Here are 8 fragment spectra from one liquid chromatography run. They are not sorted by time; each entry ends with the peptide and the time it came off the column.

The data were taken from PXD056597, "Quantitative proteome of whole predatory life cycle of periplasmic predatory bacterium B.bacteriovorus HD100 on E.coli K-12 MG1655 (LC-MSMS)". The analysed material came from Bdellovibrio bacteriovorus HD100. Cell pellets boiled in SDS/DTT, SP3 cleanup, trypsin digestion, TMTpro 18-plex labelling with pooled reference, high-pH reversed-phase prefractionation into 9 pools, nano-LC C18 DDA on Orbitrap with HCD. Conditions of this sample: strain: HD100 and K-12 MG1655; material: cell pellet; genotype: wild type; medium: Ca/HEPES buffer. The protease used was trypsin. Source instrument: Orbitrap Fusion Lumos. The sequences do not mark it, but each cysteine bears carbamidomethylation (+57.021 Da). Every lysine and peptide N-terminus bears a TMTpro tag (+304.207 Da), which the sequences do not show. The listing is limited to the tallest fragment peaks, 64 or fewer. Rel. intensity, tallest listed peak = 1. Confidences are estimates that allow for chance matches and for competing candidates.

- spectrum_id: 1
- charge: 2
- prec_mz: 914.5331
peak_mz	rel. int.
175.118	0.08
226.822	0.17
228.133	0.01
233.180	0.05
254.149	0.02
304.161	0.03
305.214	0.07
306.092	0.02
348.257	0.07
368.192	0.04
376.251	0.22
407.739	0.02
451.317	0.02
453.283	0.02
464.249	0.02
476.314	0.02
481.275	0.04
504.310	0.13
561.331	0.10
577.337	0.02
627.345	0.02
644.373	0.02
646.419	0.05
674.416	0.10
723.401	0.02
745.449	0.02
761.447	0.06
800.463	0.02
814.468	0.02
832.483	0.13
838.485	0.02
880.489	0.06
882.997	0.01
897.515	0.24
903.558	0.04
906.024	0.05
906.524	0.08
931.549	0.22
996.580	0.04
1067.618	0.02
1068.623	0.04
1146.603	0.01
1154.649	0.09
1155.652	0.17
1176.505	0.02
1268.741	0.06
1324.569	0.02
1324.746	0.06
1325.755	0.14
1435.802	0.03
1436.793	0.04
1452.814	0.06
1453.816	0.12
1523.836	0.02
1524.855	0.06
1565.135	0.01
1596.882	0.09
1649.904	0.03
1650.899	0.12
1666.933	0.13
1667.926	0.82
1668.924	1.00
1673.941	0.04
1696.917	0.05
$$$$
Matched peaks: 175.118 (y1), 254.149 (int(VPG)), 304.161 (y2), 305.214 (tag ion), 348.257 (a1), 368.192 (int(PGVN)), 376.251 (b1), 476.314 (a2), 481.275 (int(PGVNL)), 504.310 (b2), 561.331 (b3), 627.345 (y5-NH3), 644.373 (y5), 646.419 (a4), 674.416 (b4), 761.447 (b5), 800.463 (y7), 814.468 (b6-H2O), 832.483 (b6), 880.489 (y8-NH3), 897.515 (y8), 903.558 (a7), 906.024 (parent-NH3++), 906.524 (parent-NH3++ 13C), 931.549 (b7), 996.580 (y9), 1067.618 (y10), 1154.649 (y11), 1324.746 (y13), 1452.814 (y14)
Candidate peptides: {"AQGISAVPGVNLIER": "high"}
Eluted at 75.4 min

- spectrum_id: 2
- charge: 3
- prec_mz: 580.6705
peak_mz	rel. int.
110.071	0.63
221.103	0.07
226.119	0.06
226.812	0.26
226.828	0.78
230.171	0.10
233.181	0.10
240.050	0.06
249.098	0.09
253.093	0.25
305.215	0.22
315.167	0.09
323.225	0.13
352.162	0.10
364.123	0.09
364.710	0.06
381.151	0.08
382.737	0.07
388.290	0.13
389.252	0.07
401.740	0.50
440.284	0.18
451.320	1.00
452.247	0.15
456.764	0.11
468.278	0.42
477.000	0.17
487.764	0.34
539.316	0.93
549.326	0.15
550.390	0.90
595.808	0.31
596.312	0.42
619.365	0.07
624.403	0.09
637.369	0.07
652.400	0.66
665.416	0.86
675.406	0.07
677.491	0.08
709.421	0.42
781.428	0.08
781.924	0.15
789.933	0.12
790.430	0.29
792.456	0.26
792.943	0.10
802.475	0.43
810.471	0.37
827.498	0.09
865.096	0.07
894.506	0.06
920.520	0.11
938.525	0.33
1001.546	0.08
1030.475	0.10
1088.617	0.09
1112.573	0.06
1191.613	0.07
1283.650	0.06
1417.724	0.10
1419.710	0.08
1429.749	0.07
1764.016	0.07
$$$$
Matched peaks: 110.071 (H immonium), 253.093 (int(HD)), 305.215 (tag ion), 352.162 (int(HDV)), 381.151 (int(QHD)), 401.740 (y4++), 440.284 (a1), 451.320 (y1), 456.764 (y5-H2O++), 468.278 (b1), 539.316 (b2), 550.390 (y2), 595.808 (b8++), 596.312 (b8++ 13C), 624.403 (a3), 652.400 (b3), 665.416 (y3), 709.421 (b4), 792.456 (b5-H2O), 802.475 (y4), 810.471 (b5), 920.520 (b6-H2O), 938.525 (b6)
Candidate peptides: {"YAIGTQHDVK": "high"}
Eluted at 47.6 min

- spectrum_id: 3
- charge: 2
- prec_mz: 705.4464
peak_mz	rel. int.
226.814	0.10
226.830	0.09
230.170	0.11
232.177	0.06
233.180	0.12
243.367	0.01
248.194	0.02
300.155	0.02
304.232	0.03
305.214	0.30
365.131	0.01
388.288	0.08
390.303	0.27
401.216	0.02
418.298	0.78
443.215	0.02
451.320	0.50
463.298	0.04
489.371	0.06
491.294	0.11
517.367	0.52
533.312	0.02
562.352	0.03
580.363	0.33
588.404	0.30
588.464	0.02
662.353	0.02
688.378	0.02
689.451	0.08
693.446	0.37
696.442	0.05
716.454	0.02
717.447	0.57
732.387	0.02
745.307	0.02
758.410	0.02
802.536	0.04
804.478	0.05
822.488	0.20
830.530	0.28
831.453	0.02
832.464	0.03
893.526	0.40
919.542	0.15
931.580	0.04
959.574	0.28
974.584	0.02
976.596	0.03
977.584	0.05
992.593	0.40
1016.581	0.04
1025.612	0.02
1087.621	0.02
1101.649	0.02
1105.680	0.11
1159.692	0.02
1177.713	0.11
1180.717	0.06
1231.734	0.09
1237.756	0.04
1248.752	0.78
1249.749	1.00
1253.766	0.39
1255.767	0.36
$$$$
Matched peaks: 300.155 (int(VAE)), 305.214 (tag ion), 390.303 (a1), 418.298 (b1), 443.215 (int(AELE)), 451.320 (y1), 489.371 (a2), 517.367 (b2), 562.352 (y2-H2O), 580.363 (y2), 588.404 (b3), 689.451 (a4), 693.446 (y3), 696.442 (parent-H2O++), 717.447 (b4), 802.536 (a5), 804.478 (y4-H2O), 822.488 (y4), 830.530 (b5), 893.526 (y5), 931.580 (a6), 959.574 (b6), 974.584 (y6-H2O), 992.593 (y6)
Candidate peptides: {"LVAELEK": "high"}
Eluted at 70.7 min

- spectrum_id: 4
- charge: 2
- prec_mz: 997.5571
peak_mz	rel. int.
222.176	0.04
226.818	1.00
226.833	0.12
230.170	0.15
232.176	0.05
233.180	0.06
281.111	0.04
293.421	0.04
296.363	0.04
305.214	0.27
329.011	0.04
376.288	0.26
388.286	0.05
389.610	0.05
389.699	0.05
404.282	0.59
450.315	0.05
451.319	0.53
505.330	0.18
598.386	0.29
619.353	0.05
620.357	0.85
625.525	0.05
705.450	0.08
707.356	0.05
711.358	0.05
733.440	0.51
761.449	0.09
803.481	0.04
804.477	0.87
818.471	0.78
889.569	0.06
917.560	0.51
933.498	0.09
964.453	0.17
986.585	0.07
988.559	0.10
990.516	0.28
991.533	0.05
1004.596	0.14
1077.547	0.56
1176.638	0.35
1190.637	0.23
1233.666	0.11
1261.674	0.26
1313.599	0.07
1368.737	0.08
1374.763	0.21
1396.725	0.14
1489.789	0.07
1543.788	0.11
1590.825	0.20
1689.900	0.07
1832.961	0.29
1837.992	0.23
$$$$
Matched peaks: 305.214 (tag ion), 376.288 (a1), 404.282 (b1), 451.319 (y1), 505.330 (b2), 598.386 (y2), 620.357 (b3), 705.450 (a4), 733.440 (b4), 761.449 (y3), 804.477 (b5), 818.471 (y4), 889.569 (a6), 917.560 (b6), 933.498 (y5), 986.585 (b7-H2O), 988.559 (parent-H2O++), 990.516 (y6), 1004.596 (b7), 1077.547 (y7), 1176.638 (b9), 1190.637 (y8), 1233.666 (b10), 1261.674 (y9), 1368.737 (a11), 1374.763 (y10), 1396.725 (b11), 1489.789 (y11), 1543.788 (b12), 1590.825 (y12)
Candidate peptides: {"VTDLAISGDGYFK": "high"}
Eluted at 79.7 min

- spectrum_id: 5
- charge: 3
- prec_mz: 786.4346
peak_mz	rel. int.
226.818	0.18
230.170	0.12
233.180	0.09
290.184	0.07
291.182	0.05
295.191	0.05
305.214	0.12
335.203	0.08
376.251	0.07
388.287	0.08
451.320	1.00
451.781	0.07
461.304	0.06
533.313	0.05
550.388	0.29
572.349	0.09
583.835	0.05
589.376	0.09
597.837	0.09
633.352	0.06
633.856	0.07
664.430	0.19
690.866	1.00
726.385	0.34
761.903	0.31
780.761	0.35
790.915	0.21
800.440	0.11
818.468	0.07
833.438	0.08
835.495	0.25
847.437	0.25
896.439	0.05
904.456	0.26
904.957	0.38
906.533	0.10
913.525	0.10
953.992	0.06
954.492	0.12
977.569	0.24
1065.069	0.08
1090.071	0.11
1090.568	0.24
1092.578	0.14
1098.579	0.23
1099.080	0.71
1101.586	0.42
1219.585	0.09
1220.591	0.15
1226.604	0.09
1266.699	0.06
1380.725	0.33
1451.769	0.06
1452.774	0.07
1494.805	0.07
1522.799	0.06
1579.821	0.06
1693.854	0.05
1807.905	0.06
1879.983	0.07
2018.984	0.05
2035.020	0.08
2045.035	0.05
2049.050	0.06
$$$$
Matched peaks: 295.191 (b3++), 305.214 (tag ion), 335.203 (b4-NH3++), 376.251 (b1), 451.320 (y1), 550.388 (y2), 572.349 (b3-NH3), 589.376 (b3), 597.837 (b8++), 633.352 (b9++), 633.856 (b9++ 13C), 664.430 (y3), 690.866 (b10++), 726.385 (b11++), 761.903 (b12++), 780.761 (parent-NH3+++), 800.440 (b5-NH3), 818.468 (y5-NH3), 835.495 (y5), 847.437 (b14++), 904.456 (b15++), 904.957 (b15++ 13C), 906.533 (y6), 913.525 (b6-NH3), 953.992 (b16++), 954.492 (b16++ 13C), 977.569 (y7), 1380.725 (b10), 1451.769 (b11), 1452.774 (b11 13C), 1494.805 (a12), 1522.799 (b12), 1579.821 (b13), 1693.854 (b14), 1807.905 (b15)
Candidate peptides: {"AGRPMIYTADAAGNNVK": "high"}
Eluted at 53.6 min

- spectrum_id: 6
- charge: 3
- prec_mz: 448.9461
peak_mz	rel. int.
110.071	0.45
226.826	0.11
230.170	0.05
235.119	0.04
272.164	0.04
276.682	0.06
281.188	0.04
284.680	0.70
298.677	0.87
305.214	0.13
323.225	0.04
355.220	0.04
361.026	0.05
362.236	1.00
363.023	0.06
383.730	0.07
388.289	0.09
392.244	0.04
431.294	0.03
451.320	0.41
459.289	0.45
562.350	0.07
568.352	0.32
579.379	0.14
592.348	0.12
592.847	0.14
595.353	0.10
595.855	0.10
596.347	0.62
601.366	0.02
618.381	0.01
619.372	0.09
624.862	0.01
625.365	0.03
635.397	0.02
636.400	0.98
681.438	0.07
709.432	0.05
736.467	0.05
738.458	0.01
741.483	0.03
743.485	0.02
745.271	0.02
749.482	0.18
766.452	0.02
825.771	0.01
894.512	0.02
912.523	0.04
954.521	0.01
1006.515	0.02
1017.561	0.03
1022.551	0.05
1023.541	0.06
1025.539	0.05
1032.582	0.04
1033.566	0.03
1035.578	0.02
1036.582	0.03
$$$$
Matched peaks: 110.071 (H immonium), 235.119 (int(PH)), 298.677 (b3++), 305.214 (tag ion), 355.220 (b4++), 362.236 (b1), 383.730 (b5++), 431.294 (a2), 451.320 (y1), 459.289 (b2), 562.350 (y2-NH3), 568.352 (a3), 579.379 (y2), 596.347 (b3), 619.372 (y3-NH3), 636.400 (y3), 681.438 (a4), 709.432 (b4), 738.458 (a5), 749.482 (y4), 766.452 (b5), 894.512 (b6)
Candidate peptides: {"GPHIGQK": "high"}
Eluted at 38.5 min

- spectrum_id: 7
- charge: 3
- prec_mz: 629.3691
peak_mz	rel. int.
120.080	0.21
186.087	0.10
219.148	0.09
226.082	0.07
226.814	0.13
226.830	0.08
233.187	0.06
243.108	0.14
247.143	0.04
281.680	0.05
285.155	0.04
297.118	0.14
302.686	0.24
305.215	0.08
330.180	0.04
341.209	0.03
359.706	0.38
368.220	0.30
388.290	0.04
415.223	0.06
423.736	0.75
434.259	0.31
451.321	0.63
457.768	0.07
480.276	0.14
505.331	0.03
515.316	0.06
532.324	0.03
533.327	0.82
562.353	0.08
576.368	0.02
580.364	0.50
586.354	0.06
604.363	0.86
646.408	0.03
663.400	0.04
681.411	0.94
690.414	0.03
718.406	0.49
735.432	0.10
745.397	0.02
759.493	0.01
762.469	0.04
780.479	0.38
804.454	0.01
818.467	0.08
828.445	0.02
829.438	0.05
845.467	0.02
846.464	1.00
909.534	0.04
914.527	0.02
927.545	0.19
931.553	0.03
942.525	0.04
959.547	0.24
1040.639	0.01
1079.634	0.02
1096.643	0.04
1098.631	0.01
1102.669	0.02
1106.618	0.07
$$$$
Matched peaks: 120.080 (F immonium), 186.087 (int(AN)), 219.148 (int(FV-CO)), 243.108 (int(NQ)), 247.143 (int(FV)), 281.680 (y2-H2O++), 285.155 (int(VAN)), 305.215 (tag ion), 341.209 (y3++), 434.259 (b1), 451.321 (y1), 505.331 (a2), 515.316 (b2-H2O), 533.327 (b2), 562.353 (y2-H2O), 576.368 (a3), 580.364 (y2), 586.354 (b3-H2O), 604.363 (b3), 663.400 (y3-H2O), 681.411 (y3), 690.414 (a4), 718.406 (b4), 762.469 (y4-H2O), 780.479 (y4), 818.467 (a5), 829.438 (b5-NH3), 846.464 (b5), 909.534 (y5-H2O), 927.545 (y5), 931.553 (a6), 942.525 (b6-NH3), 959.547 (b6), 1040.639 (y6), 1106.618 (b7)
Candidate peptides: {"EVANQLFVTEK": "high"}
Eluted at 70.1 min

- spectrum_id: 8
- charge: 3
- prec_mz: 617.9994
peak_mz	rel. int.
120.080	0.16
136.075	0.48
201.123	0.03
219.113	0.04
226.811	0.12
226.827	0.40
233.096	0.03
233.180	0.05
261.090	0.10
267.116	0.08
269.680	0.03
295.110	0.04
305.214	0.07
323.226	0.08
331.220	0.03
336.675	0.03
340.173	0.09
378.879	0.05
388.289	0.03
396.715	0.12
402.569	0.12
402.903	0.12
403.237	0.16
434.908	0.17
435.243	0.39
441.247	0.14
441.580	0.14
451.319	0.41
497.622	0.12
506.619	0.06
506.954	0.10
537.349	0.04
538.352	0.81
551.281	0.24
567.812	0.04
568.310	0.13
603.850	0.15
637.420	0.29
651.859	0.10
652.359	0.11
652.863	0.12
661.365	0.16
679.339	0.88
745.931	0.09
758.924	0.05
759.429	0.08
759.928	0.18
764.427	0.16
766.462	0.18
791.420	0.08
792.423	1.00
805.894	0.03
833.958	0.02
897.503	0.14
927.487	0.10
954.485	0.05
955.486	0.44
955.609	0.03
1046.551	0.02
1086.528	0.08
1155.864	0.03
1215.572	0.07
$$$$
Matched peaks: 136.075 (Y immonium), 233.096 (int(ME-CO)), 261.090 (int(ME)), 267.116 (int(YM-CO)), 269.680 (y2++), 295.110 (int(YM)), 305.214 (tag ion), 451.319 (y1), 538.352 (y2), 551.281 (b2), 637.420 (y3), 679.339 (b3), 764.427 (a4), 766.462 (y4), 792.423 (b4), 897.503 (y5), 927.487 (a5), 955.486 (b5), 1086.528 (b6), 1215.572 (b7)
Candidate peptides: {"MDQLYMEVSK": "high"}
Eluted at 75.3 min